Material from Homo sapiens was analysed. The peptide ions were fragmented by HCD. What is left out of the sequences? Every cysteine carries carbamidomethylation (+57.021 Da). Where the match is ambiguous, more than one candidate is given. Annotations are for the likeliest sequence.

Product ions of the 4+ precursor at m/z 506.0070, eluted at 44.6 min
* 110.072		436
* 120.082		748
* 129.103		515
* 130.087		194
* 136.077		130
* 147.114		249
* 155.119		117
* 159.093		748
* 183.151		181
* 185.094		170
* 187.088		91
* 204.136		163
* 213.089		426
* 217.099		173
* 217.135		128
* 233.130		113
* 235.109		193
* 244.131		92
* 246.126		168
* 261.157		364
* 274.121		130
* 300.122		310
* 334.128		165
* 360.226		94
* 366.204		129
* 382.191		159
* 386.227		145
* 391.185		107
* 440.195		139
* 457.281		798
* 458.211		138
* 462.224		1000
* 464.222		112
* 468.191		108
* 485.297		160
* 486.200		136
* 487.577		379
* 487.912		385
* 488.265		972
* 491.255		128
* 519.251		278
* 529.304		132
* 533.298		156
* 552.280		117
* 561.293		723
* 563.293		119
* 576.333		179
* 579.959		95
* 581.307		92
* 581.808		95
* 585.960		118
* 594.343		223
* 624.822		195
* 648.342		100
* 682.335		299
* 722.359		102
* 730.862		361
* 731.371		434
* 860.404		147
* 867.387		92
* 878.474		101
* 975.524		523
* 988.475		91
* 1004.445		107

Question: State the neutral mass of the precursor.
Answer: The calculation (m/z − 1.00728) × 4 returns 2019.999 Da.

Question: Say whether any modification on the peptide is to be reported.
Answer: None.

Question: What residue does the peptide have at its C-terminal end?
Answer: Lysine (K)

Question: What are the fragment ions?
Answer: 110.072 = imm H, 120.082 = imm F, 129.103 = y1-H2O, 130.087 = y1-NH3, 147.114 = y1, 159.093 = imm W, 185.094 = internal PD-CO, 187.088 = b3-H2O++, 213.089 = internal PD, 244.131 = y2-NH3, 246.126 = internal SW-CO, 261.157 = y2, 274.121 = internal SW, 300.122 = internal PDS, 334.128 = internal MMA, 360.226 = y3, 366.204 = y6++, 382.191 = internal PFH, 391.185 = b3, 457.281 = y4, 462.224 = b4, 486.200 = internal PDSW, 487.577 = y12+++, 487.912 = y12+++ 13C, 488.265 = y8++, 519.251 = internal PFHH, 533.298 = a5, 561.293 = b5, 581.307 = y9++, 581.808 = y9++ 13C, 594.343 = y5, 624.822 = y10++, 682.335 = y11++, 730.862 = y12++, 731.371 = y12++ 13C, 860.404 = b8, 878.474 = y7, 975.524 = y8

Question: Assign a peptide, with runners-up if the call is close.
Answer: KMMAVPDSWPFHHPVNK, secure

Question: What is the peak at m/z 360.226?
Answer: For m/z 360.226, the assignment is y3: the last 3 residues (VNK), charge 1+.